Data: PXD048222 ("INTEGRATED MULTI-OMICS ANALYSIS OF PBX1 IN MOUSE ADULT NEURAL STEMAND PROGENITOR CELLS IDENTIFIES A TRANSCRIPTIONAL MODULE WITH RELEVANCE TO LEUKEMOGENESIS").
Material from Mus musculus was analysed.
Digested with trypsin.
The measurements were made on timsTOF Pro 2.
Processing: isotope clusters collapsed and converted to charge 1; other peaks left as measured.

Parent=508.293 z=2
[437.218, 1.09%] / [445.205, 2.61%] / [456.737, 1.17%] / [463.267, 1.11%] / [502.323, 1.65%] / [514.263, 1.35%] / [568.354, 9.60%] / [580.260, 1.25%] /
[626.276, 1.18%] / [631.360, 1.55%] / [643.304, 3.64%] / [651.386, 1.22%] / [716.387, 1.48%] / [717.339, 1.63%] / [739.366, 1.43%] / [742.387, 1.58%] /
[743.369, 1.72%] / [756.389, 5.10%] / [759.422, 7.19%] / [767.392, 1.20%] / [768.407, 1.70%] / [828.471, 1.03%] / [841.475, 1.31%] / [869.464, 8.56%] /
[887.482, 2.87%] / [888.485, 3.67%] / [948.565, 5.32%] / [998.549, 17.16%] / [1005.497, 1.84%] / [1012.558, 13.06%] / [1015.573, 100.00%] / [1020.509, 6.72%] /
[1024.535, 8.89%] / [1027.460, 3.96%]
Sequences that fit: {"KQQEELLK": 0.99}
Calculated monoisotopic mass: 1014.5710 Da
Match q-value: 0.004
From protein: Splicing factor Cactin (Cactin, Q9CS00)
Position in protein: 173-180
Species: Mus musculus
Order taken from the database: none
Marked peaks: 502.323 is y4, 514.263 is b4, 626.276 is b5-NH3, 631.360 is y5, 643.304 is b5, 739.366 is b6-NH3, 742.387 is y6-NH3, 756.389 is b6, 759.422 is y6, 841.475 is a7, 869.464 is b7, 887.482 is y7, 1015.573 is parent